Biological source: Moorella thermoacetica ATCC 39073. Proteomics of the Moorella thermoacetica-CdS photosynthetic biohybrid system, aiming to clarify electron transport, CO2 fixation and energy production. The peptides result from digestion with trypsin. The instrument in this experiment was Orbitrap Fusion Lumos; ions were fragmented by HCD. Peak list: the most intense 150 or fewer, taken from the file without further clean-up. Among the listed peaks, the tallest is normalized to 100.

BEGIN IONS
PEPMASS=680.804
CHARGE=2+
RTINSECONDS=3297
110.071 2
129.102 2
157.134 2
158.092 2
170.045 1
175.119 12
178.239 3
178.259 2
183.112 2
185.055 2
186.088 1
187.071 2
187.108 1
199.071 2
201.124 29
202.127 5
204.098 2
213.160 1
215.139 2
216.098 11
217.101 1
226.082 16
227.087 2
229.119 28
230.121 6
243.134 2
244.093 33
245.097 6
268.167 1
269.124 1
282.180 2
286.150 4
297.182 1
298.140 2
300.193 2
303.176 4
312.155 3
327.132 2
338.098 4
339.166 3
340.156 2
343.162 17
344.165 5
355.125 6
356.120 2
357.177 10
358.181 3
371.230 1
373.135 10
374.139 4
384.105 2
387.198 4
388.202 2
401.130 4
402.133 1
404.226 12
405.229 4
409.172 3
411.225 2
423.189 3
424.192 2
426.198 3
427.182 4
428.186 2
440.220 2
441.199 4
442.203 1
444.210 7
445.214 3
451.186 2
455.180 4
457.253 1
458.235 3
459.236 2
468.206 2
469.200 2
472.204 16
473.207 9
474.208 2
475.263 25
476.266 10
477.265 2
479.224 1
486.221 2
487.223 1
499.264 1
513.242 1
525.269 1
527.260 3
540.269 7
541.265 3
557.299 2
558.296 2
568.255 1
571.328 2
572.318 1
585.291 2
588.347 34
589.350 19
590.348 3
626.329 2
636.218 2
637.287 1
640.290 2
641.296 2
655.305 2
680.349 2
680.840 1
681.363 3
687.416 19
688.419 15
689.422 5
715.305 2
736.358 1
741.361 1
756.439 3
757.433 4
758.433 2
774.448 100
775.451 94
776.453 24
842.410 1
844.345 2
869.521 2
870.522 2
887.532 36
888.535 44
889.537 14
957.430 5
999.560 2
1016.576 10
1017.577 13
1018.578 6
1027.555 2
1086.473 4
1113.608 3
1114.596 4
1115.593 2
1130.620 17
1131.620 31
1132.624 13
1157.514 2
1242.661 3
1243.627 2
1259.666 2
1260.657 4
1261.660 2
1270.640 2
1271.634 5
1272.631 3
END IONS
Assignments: 204.098 -> y2, 243.134 -> b2, 527.260 -> b4, 626.329 -> b5, 741.361 -> b6, 842.410 -> b7, 957.430 -> b8, 479.224 -> b8 2+, 1086.473 -> b9, 1157.514 -> b10, 186.088 -> y2-H2O, 187.071 -> y2-NH3, 215.139 -> a2, 499.264 -> a4, 110.071 -> H immonium
Rank 1: LEFHVDTDEANA (fairly confident)
Modified residues: none
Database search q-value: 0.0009
Neutral mass: 1359.593 Da
Cleavage: one end was not made by the enzyme
Order not fixed by the main ion series: L1-E2, F3-H4, N11-A12